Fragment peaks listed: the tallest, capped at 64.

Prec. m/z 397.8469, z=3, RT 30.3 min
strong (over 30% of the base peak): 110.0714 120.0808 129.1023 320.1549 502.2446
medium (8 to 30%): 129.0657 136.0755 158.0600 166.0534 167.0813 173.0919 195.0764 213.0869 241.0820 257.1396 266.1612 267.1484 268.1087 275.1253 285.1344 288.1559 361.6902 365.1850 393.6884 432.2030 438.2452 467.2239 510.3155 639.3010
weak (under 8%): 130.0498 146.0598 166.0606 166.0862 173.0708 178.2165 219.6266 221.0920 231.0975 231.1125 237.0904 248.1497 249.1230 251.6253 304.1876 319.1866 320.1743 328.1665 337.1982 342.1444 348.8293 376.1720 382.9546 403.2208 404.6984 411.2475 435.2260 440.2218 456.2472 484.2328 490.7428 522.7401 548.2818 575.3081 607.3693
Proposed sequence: EEFFHHKAM[+15.9949] 99%
PTMs: oxidation on M9
Molecular formula: C54H74N14O15S
Theoretical neutral mass: 1190.5179 Da
Precursor error: +0.8 ppm
Explained intensity: 66%
Backbone bonds with an ion: 7 of 8
Source protein: Transport and Golgi organization protein 1 homolog (MIA3, Q5JRA6)
Position in protein: 689-697
Residues whose order the peaks leave open: none
Ions assigned: 110.0714 [imm H], 120.0808 [imm F], 166.0534 [y1], 173.0919 [y2-CH4SO], 219.6266 [y4-CH4SO^2], 231.0975 [a2], 237.0904 [y2], 241.0820 [b2-H2O], 251.6253 [y4^2], 257.1396 [int. FH-CO], 266.1612 [int. HK], 275.1253 [int. HH], 285.1344 [int. FH], 288.1559 [y5-CH4SO^2], 320.1549 [y5^2], 337.1982 [int. HKA], 361.6902 [y6-CH4SO^2], 365.1850 [y3], 393.6884 [y6^2], 403.2208 [int. HHK], 432.2030 [int. FFH], 435.2260 [y7-CH4SO^2], 438.2452 [y4-CH4SO], 467.2239 [y7^2], 484.2328 [y4-H2O], 502.2446 [y4], 522.7401 [y8-H2O^2], 575.3081 [y5-CH4SO], 639.3010 [y5]

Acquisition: The origin of the sample is Homo sapiens. Take into account that no protease digestion was applied to these peptides. Instrument: Orbitrap Fusion Lumos; fragmentation: HCD.